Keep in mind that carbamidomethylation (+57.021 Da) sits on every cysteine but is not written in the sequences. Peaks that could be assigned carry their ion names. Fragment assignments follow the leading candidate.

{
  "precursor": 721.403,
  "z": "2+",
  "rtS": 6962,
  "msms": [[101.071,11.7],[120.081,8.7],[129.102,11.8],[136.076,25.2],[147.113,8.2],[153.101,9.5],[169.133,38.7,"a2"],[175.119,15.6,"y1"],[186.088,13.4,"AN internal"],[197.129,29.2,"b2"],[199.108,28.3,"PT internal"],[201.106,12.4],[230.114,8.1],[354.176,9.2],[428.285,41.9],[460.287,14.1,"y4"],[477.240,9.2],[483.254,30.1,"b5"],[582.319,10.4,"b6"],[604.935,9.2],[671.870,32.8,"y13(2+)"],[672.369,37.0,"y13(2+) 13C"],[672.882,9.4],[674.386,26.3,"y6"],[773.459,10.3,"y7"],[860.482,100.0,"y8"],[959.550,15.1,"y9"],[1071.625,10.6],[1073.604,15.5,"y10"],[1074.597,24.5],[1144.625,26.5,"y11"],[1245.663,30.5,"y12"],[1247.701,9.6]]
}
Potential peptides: {"VPTANVSVVDLTAR": "99%"}
Chemical formula: C62H108N18O21
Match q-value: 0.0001
Measured neutral mass: 1440.791 Da

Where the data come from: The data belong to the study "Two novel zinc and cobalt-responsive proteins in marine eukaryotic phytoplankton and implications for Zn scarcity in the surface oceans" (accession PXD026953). The sample: organism: Thalassiosira pseudonana; strain: CCMP1335; material: whole cells; treatment: zinc added (no cobalt); time: log phase; medium: EDTA-buffered trace metal seawater medium. Cleaved with trypsin. Run on Q Exactive.